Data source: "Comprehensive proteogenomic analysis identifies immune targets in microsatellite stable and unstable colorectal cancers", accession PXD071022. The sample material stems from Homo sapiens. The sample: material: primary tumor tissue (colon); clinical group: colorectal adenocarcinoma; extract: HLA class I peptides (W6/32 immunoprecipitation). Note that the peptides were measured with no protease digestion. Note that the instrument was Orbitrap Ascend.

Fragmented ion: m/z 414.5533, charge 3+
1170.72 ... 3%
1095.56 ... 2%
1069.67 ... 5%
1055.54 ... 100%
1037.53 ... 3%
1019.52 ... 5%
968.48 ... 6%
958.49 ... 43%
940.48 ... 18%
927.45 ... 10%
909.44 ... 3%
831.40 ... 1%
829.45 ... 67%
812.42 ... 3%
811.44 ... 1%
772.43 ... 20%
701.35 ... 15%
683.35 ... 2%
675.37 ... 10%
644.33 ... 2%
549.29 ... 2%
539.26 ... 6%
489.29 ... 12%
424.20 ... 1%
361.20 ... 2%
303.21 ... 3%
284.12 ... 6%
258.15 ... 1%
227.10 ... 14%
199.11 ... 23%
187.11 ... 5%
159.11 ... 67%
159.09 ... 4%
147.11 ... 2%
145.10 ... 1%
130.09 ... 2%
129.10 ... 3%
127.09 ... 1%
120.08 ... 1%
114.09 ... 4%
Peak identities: [(147.11, "y1"), (303.21, "y2"), (489.29, "y3"), (675.37, "y4"), (772.43, "y5"), (829.45, "y6"), (958.49, "y7"), (1055.54, "y8"), (187.11, "b2"), (129.10, "y1-H2O"), (130.09, "y1-NH3"), (812.42, "y6-NH3"), (940.48, "y7-H2O"), (1037.53, "y8-H2O"), (159.11, "a2"), (199.11, "PE-CO internal"), (227.10, "PE internal"), (284.12, "PEG internal"), (159.09, "immonium W")]
What it could be:
1) SVPEGPWWRK (prob. 99%)
Molecular formula: C59H84N16O14
Calculated monoisotopic mass: 1240.6353 Da
Backbone bonds with an ion: 8 of 9
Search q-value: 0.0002
Taxon: Homo sapiens
Neutral mass: 1240.638 Da
Residues the ladder does not order: S1-V2